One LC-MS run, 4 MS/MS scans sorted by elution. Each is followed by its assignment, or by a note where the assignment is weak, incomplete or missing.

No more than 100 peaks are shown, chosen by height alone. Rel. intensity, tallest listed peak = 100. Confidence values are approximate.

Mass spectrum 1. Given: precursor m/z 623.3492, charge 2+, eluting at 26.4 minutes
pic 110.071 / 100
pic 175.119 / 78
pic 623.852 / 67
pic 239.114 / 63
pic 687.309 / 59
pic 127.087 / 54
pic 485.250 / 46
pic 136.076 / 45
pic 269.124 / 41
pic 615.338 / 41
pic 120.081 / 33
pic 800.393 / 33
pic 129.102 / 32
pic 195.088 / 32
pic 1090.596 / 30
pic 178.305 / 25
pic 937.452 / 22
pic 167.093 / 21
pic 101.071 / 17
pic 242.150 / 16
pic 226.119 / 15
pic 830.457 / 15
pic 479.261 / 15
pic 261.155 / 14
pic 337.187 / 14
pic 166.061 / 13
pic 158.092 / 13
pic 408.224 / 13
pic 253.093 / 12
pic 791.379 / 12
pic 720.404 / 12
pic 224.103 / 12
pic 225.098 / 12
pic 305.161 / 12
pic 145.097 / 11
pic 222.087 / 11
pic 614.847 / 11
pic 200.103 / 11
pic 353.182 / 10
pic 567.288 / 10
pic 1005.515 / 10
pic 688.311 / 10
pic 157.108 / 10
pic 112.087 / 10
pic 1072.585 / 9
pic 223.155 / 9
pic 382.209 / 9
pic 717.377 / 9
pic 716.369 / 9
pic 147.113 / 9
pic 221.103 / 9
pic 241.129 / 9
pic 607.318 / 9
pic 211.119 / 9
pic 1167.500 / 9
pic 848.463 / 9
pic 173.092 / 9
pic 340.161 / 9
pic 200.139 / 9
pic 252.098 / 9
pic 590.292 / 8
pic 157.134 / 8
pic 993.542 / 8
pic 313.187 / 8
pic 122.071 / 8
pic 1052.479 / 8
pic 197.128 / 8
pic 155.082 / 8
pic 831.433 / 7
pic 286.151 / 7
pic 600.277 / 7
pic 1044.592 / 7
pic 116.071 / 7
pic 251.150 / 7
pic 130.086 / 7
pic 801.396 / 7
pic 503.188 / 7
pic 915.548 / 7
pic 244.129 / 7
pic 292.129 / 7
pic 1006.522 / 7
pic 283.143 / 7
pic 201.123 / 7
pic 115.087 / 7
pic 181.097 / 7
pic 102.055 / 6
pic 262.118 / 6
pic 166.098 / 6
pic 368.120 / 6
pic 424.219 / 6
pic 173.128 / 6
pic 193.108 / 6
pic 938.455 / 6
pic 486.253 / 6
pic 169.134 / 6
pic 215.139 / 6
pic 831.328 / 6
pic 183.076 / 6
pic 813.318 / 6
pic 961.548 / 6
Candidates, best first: {"RPYLGELIER": "45%"}
Measured neutral mass: 1244.684 Da
Peak labels: immonium E (102.055), immonium R-NH3 (112.087), immonium Y (136.076), y_1-H2O (157.108), y_1-NH3 (158.092), y_1 (175.119), y_2-H2O (286.151), prec-NH3 2+ (614.847), b_6 (716.369), y_9-NH3 (1072.585)

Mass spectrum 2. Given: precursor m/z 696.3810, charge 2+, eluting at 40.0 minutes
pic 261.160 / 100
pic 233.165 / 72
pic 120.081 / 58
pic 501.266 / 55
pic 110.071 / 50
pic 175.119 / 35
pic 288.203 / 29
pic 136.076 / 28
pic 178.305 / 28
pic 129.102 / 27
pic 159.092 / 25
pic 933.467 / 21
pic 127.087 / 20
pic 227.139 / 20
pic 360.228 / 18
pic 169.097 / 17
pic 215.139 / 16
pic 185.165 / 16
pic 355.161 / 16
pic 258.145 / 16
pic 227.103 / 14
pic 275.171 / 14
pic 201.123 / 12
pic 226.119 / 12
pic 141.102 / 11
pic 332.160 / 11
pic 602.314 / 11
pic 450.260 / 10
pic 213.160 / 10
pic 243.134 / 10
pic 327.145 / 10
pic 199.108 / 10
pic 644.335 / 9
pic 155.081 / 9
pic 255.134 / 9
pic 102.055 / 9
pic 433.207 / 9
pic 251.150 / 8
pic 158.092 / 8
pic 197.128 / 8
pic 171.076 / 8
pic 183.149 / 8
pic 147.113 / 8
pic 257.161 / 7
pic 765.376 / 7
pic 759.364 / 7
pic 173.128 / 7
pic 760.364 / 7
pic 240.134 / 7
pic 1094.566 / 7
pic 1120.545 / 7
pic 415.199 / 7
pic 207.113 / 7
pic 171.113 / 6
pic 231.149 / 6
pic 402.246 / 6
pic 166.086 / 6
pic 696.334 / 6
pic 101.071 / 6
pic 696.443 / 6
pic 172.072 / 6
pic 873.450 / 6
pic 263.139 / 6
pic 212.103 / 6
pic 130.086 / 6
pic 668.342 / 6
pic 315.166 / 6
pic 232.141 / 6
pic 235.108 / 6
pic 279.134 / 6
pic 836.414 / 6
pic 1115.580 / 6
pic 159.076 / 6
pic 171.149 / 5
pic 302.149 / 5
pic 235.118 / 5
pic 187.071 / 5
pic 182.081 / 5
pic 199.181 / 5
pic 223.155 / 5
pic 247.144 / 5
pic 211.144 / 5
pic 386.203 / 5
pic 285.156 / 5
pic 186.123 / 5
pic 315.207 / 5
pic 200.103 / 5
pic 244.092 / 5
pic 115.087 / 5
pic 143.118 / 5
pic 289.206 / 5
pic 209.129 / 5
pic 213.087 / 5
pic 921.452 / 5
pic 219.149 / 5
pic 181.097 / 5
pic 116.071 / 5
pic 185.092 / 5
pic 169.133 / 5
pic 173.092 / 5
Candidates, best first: {"LFVVPAYTPEQK": "99%"}
Formula: C67H102N14O18; Share of listed intensity explained: 42%; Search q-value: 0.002; Protein: PLD phosphodiesterase domain-containing protein (O3P69_009148, A0AAW0TA54); Location: 414-425; Measured neutral mass: 1390.747 Da
Peak labels: immonium Q (101.071), immonium E (102.055), immonium F (120.081), y_1-H2O (129.102), y_1-NH3 (130.086), immonium Y (136.076), y_1 (147.113), a_2 (233.165), y_2-H2O (257.161), y_2-NH3 (258.145), b_2 (261.160), y_2 (275.171), int(PAY) (332.160), int(PEQ) (355.161), b_3 (360.228), y_3-H2O (386.203), int(PAYT) (433.207), y_4 (501.266), y_5 (602.314), y_6 (765.376), y_7 (836.414), y_8 (933.467)

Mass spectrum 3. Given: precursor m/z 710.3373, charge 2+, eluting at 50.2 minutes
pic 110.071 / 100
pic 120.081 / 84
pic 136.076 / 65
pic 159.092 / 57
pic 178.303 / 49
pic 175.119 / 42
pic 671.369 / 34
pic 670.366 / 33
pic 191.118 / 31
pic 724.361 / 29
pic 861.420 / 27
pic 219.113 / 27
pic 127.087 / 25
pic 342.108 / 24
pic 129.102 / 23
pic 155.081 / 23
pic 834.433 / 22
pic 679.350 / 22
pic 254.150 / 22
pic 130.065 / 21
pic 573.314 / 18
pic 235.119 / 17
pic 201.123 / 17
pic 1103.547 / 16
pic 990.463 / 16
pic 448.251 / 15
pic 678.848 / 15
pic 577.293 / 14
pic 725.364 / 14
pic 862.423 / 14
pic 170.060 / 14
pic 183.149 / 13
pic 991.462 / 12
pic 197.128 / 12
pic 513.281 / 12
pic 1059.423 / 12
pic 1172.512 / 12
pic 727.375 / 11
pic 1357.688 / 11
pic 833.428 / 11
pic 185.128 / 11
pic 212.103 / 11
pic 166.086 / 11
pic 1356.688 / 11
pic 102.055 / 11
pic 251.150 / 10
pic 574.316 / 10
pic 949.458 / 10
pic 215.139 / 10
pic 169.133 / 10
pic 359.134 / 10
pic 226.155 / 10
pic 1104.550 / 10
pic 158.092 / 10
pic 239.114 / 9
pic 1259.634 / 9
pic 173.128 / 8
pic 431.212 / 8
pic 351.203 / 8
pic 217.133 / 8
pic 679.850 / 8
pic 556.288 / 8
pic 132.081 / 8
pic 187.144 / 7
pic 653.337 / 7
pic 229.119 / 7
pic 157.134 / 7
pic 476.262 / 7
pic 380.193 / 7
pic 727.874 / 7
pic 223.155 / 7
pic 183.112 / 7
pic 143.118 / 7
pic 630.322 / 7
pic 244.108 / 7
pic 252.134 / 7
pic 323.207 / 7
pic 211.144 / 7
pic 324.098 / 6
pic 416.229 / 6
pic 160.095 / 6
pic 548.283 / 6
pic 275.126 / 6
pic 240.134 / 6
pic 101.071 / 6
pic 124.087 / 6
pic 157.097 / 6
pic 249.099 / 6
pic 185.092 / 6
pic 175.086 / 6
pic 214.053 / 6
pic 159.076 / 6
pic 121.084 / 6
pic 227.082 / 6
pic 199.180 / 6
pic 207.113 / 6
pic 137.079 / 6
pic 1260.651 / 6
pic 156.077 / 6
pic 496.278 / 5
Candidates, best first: {"WGDIDYPPPFGR": "98%"}
Formula: C68H90N16O18; Share of listed intensity explained: 26%; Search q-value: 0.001; Protein: ATP-citrate synthase (O3P69_003594, A0AAW0UL44); Location: 231-242; Measured neutral mass: 1418.660 Da
Peak labels: immonium F (120.081), immonium F M+1 (121.084), immonium Y (136.076), immonium Y M+1 (137.079), y_1-NH3 (158.092), immonium W (159.092), immonium W M+1 (160.095), y_1 (175.119), b_2 (244.108), b_3 (359.134), y_4 (476.262), y_5-NH3 (556.288), y_5 (573.314), y_5 M+1 (574.316), y_6-NH3 (653.337), y_6 (670.366), y_7 (833.428)

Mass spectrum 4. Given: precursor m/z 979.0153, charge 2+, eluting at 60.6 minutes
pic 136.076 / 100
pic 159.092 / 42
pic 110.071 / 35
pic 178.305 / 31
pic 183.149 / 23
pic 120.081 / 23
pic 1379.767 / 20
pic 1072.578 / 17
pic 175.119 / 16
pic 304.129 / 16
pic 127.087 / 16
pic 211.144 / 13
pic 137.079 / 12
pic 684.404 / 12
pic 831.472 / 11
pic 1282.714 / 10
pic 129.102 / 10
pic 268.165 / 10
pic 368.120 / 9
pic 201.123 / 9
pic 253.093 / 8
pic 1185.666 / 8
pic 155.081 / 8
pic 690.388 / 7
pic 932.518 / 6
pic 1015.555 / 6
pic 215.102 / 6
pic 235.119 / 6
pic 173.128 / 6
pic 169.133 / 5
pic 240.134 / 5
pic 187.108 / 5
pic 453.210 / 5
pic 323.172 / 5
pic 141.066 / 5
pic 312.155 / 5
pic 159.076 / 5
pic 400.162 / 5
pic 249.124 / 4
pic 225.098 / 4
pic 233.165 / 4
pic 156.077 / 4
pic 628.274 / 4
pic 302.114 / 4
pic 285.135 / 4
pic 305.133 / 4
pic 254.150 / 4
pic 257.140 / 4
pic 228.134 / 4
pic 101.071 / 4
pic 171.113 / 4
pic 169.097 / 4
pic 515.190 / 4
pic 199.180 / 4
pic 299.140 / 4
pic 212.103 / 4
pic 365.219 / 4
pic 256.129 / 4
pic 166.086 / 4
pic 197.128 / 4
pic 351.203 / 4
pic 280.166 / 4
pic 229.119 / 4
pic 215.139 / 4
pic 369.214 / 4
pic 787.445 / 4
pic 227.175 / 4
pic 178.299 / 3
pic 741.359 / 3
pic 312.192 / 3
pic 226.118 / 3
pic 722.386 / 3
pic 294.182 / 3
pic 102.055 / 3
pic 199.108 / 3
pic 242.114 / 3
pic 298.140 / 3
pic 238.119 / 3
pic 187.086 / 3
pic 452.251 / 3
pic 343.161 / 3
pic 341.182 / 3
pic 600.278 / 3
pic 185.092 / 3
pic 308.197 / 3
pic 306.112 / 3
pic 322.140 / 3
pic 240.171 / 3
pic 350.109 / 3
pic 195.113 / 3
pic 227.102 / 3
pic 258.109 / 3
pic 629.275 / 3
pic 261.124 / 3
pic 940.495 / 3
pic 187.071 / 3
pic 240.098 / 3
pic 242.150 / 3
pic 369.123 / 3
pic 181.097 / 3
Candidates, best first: {"VDWLPPLGM[Oxidation]TFPVALER": "55%"}
Measured neutral mass: 1956.016 Da
Peak labels: immonium E (102.055), immonium F (120.081), immonium W (159.092), y_1 (175.119), a_2 (187.108), b_2 (215.102), y_6 (684.404), y_13-CH4SO 2+ (690.388), y_13 2+ (722.386), y_7 (831.472), y_8 (932.518), y_9-CH4SO (1015.555), y_10-CH4SO (1072.578), y_11-CH4SO (1185.666), y_12-CH4SO (1282.714), y_13-CH4SO (1379.767)

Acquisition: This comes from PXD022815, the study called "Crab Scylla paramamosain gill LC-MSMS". Taxon: Scylla paramamosain. The protein sample was treated with trypsin for digestion. These are HCD spectra acquired on Orbitrap Fusion Lumos.